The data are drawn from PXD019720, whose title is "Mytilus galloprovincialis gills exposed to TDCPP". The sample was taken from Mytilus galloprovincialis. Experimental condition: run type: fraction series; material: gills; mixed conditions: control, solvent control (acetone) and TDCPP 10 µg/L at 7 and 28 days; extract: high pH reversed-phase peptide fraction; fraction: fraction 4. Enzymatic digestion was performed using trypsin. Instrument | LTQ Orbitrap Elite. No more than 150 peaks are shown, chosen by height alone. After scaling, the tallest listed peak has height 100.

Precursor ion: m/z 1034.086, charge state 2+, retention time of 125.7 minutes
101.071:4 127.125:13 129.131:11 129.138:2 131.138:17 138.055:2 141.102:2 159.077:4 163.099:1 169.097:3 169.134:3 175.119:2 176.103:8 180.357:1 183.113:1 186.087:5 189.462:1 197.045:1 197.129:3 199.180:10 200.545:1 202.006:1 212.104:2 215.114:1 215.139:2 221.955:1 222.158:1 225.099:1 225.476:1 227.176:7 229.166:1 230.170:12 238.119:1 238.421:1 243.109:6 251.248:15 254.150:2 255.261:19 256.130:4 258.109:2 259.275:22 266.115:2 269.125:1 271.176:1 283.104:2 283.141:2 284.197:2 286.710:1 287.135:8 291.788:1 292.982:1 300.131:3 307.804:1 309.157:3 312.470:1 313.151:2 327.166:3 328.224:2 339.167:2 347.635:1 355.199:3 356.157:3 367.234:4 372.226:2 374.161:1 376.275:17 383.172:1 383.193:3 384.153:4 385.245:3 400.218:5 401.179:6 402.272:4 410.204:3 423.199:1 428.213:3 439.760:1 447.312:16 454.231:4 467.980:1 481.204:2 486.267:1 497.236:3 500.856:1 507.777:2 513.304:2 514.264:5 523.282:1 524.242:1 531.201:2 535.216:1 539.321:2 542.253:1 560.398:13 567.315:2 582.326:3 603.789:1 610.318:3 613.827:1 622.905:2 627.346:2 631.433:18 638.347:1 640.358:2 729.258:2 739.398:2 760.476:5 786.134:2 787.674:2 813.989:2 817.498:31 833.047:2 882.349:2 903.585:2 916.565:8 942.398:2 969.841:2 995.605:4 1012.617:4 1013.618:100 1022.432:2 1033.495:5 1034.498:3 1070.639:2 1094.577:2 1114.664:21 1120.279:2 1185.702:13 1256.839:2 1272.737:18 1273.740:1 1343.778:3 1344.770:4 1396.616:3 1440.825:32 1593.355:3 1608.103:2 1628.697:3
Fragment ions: 1013.618 y8; 1440.825 y13; 817.498 y6; 1114.664 y9; 1272.737 y11; 631.433 y4; 131.138 reporter ion; 376.275 y1; 447.312 y2; 560.398 y3; 127.125 reporter ion; 1185.702 y10; 230.170 cleaved tag; 129.131 reporter ion; 199.180 a2; 287.135 internal-TGQ; 916.565 y7; 227.176 b2; 401.179 internal-TGQN; 243.109 internal-QN; 400.218 internal-ITGQ; 760.476 y5; 186.087 internal-GQ; 1344.770 y12 isotope; 159.077 internal-TG; 256.130 internal-PAS; 995.605 y8-H2O; 101.071 imm(Q); 454.231 internal-PVGEA; 367.234 b4-H2O; 327.166 internal-PASA; 1343.778 y12; 610.318 b6-NH3; 383.193 internal-PVGE; 355.199 internal-TPVG; 428.213 internal-PASAT; 169.097 internal-PA; 197.129 internal-PV; 169.134 internal-PV-CO; 300.131 internal-GQN; 385.245 b4; 283.141 internal-NPA; 513.304 b5; 215.139 internal-IT; 328.224 b3; 212.104 internal-NP; 141.102 internal-PA-CO; 129.138 reporter ion; 258.109 internal-GEA; 627.346 b6; 254.150 internal-PVG; 567.315 internal-PVGEAL; 238.119 internal-PAS-H2O; 269.125 internal-TGQ-H2O; 215.114 internal-QN-CO; 1273.740 y11 isotope
Top hit: LITGQNPASATPVGEALAK(tmt)
Confidence: 99%
Modifications: a TMT 6/10/11-plex tag on K19 | Elemental formula: C88[13C]4H156N23[15N]O29 | Intensity explained: 69% | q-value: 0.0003 | Protein: DJ-1/PfpI domain-containing protein (MGAL_10B009790, A0A8B6DHR2) | Position in protein: 224-242 | Species: Mytilus galloprovincialis | Precursor neutral mass: 2066.157 Da | Order not shown by the fragments: none